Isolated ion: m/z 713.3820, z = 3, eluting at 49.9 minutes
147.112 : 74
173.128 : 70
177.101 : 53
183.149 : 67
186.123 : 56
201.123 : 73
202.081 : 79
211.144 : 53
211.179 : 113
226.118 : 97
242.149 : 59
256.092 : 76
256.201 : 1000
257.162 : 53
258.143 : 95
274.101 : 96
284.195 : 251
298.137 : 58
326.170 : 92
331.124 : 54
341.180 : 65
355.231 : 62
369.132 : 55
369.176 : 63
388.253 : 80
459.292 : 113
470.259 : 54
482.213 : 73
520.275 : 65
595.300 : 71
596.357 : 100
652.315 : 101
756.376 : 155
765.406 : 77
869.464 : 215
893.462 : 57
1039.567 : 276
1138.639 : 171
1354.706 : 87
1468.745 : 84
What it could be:
1. (+57.02)-ILADSINSEVGILC(+57.02)HALQK [70%]
Identified fragments: y(1) = 147.112; internal SI-28 = 173.128; internal SI = 201.123; internal NS = 202.081; internal LQ = 242.149; internal ADS-18 = 256.092; a(2) = 256.201; y(2)-18 = 257.162; y(2)-17 = 258.143; internal ADS = 274.101; b(2) = 284.195; internal NSE = 331.124; b(3) = 355.231; internal C(+57.02)HA = 369.132; y(3) = 388.253; y(4) = 459.292; b(4) = 470.259; internal LC(+57.02)HA = 482.213; y(16)^3 = 595.300; y(5) = 596.357; y(6) = 756.376; y(7) = 869.464; y(9) = 1039.567; y(10) = 1138.639; y(12) = 1354.706; y(13) = 1468.745

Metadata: The digestion used trypsin. Note that fragmentation was by HCD.